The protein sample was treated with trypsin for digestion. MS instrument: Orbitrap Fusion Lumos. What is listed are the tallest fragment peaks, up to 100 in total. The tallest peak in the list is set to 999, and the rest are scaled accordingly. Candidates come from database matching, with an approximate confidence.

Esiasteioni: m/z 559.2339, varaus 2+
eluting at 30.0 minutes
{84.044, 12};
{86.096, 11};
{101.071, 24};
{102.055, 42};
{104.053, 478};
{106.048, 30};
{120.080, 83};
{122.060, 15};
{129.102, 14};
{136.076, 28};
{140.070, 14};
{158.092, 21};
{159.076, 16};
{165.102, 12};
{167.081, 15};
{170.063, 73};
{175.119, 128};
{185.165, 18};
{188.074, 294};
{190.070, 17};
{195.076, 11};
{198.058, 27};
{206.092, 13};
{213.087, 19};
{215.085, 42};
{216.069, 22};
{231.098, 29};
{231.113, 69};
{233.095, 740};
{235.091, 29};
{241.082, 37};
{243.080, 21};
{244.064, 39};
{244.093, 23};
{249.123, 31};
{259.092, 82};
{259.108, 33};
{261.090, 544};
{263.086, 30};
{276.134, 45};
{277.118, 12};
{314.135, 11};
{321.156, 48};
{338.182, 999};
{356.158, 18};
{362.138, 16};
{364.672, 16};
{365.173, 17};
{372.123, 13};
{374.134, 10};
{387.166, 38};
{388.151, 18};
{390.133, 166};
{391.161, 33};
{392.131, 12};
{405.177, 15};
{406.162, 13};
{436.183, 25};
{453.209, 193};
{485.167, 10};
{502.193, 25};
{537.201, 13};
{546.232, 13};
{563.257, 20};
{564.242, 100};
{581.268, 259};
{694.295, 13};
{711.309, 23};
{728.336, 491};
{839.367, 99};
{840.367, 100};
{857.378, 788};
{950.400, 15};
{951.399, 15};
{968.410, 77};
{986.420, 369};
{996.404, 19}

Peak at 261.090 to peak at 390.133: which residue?
Observed 129.043, residue mass 129.043, matched to glutamate (E).

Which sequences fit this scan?
MEEFQDYR - secure, 99%

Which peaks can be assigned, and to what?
{"338.182": "y2", "857.378": "y6", "233.095": "a2", "261.090": "b2", "728.336": "y5", "104.053": "immonium M", "986.420": "y7", "581.268": "y4", "453.209": "y3", "390.133": "b3", "175.119": "y1", "564.242": "y4-NH3", "840.367": "y6-H2O 13C", "839.367": "y6-H2O", "120.080": "immonium F", "259.092": "int. EE", "968.410": "y7-H2O", "321.156": "y2-NH3", "276.134": "int. FQ", "102.055": "immonium E", "387.166": "int. EFQ-H2O", "241.082": "int. EE-H2O", "259.108": "int. EF-H2O", "391.161": "int. FQD", "249.123": "int. EF-CO", "231.098": "int. EE-CO", "136.076": "immonium Y", "436.183": "y3-NH3", "101.071": "immonium Q", "244.093": "int. QD", "711.309": "y5-NH3", "243.080": "b2-H2O", "158.092": "y1-NH3", "563.257": "y4-H2O", "388.151": "int. EEF-H2O", "356.158": "y5-NH3++", "364.672": "y5++", "362.138": "a3", "405.177": "int. EFQ", "537.201": "b4", "372.123": "b3-H2O", "406.162": "int. EEF", "277.118": "int. EF", "84.044": "immonium E-H2O"}

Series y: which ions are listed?
y1, y2, y3, y4, y5, y6 and y7.

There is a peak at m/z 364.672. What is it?
The ion at m/z 364.672 is y5++, corresponding to the last 5 residues (FQDYR), charge 2+.